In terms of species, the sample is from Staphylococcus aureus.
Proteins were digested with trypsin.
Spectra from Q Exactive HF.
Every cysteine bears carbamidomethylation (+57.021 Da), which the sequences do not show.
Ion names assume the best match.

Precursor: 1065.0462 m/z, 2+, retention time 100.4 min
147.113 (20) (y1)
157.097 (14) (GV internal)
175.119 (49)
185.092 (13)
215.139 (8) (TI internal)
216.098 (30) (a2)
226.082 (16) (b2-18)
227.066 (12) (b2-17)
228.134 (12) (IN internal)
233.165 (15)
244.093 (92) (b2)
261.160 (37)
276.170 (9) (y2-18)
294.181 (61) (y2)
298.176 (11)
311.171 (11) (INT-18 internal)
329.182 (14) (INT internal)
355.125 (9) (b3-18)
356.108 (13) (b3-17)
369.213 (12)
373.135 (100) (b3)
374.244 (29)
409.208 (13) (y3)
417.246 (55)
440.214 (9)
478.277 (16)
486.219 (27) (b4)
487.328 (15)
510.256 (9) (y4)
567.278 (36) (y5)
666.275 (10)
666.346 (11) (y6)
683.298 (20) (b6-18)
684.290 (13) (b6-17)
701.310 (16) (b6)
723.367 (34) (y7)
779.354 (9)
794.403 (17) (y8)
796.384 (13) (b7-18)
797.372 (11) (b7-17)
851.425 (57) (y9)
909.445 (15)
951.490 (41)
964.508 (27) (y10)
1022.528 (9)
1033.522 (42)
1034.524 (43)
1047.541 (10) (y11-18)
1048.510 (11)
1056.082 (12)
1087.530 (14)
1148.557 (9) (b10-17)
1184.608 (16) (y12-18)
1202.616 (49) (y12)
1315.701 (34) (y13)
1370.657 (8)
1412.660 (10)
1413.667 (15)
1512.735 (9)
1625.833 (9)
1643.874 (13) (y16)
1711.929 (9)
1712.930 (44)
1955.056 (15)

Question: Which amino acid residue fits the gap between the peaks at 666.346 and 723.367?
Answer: The peaks are 57.021 apart, matching glycine (G) with residue mass 57.021.

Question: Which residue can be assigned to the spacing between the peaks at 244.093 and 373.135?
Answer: Peak-to-peak difference 129.042; matches glutamate (E), residue mass 129.043.

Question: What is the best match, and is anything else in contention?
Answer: NEEINTIIHTIGAGVGTDFK (very strong, 99%)

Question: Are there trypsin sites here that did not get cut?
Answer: No, none.

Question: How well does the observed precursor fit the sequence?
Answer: The m/z calculates to 1065.0473, so the error is -1.0 ppm.

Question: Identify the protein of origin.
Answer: DNA topoisomerase 4 subunit B (parE, P0C1S7), residues 470 to 489 (not unique: other genes encoding it, 4).

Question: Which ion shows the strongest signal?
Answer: The peak at m/z 373.135 comes from b3, that is, the first 3 residues (NEE), charge 1+.